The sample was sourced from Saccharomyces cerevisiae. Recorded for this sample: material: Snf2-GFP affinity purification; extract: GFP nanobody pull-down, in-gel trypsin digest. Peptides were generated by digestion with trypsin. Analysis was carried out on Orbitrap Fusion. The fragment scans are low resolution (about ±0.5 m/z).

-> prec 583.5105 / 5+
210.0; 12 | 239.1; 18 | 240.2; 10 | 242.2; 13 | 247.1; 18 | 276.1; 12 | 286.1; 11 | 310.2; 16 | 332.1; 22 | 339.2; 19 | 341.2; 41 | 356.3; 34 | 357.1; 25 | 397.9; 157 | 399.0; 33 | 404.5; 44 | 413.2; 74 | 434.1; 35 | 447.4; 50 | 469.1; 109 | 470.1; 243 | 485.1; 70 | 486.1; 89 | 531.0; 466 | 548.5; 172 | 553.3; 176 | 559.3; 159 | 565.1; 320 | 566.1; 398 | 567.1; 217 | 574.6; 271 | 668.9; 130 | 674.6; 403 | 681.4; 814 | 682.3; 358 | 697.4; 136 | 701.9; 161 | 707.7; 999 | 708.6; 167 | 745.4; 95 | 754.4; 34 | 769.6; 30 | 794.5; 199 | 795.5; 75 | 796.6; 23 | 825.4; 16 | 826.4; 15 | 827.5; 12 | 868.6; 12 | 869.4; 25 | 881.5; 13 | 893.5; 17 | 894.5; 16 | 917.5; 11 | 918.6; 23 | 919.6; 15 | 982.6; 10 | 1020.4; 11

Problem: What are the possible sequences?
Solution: THTEQNNPPKPQKPVPLNVLQDQYK (99%)

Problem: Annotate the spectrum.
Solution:
- y5^2+, 341.2
- b6^2+, 356.3
- y6^2+, 397.9
- b7^2+, 413.2
- y7^2+, 447.4
- b4, 469.1
- y4, 553.3
- b10^2+, 574.6
- b18^3+, 674.6
- y5, 681.4
- y5 13C, 682.3
- y18^3+, 697.4
- y12^2+ or b19^3+, 707.7
- b20^3+, 745.4
- y6, 794.5
- y6 13C, 795.5

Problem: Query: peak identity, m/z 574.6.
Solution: Assignment for m/z 574.6: b10^2+, i.e. the first 10 residues (THTEQNNPPK), charge 2+.